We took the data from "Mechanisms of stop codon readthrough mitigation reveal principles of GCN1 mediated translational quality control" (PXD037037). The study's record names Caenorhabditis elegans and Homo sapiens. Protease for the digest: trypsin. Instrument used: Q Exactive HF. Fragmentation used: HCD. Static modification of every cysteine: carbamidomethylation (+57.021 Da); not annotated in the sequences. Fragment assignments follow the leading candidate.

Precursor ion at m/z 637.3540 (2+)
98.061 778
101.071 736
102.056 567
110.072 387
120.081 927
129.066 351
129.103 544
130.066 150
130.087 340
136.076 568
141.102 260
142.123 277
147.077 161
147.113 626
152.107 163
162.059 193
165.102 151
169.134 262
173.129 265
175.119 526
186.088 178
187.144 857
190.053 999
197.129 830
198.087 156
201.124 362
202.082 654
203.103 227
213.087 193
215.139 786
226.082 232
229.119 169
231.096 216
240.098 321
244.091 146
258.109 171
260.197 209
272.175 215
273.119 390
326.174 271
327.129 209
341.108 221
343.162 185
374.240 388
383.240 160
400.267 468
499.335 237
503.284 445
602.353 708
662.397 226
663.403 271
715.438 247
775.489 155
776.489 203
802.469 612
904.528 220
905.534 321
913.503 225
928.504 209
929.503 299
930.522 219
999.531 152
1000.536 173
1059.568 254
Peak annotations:
| m/z | ion |
|---|---|
| 147.113 | y1 |
| 260.197 | y2 |
| 374.240 | y3 |
| 503.284 | y4 |
| 602.353 | y5 |
| 715.438 | y6 |
| 802.469 | y7 |
| 930.522 | y8 |
| 1059.568 | y9 |
| 215.139 | b2 |
| 129.103 | y1-H2O |
| 130.087 | y1-NH3 |
| 913.503 | y8-NH3 |
| 197.129 | b2-H2O |
| 326.174 | b3-H2O |
| 187.144 | a2 |
| 343.162 | internal VEN |
| 101.071 | Imm-Q |
| 102.056 | Imm-E |
Suggested sequence: LTEQSIVENLK, probability 0.99
PTMs: none | Molecular formula: C55H96N14O20 | Observed mass: 1272.693 Da | Stretches of unproven order: L1-T2